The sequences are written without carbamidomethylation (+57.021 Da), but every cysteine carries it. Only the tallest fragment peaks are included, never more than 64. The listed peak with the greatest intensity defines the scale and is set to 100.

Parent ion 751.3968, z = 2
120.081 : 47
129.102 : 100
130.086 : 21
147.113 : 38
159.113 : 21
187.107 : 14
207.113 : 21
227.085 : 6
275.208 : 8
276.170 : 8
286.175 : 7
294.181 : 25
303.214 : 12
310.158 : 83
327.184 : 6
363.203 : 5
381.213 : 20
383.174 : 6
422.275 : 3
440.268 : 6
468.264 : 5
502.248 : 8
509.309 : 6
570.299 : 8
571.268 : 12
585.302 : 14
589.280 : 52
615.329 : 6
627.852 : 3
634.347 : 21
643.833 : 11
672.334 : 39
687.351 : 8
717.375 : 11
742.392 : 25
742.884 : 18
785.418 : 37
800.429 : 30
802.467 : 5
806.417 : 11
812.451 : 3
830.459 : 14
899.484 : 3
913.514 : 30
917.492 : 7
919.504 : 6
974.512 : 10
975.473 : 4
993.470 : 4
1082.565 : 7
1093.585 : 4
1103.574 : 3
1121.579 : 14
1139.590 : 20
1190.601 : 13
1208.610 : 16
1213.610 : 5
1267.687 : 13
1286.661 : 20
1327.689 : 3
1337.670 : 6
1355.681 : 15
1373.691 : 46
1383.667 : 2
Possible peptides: unidentified

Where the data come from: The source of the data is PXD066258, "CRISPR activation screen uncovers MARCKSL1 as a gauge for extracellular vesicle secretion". The biological source of the sample is Homo sapiens. Digestion: trypsin. Tandem mass spectra were obtained by HCD.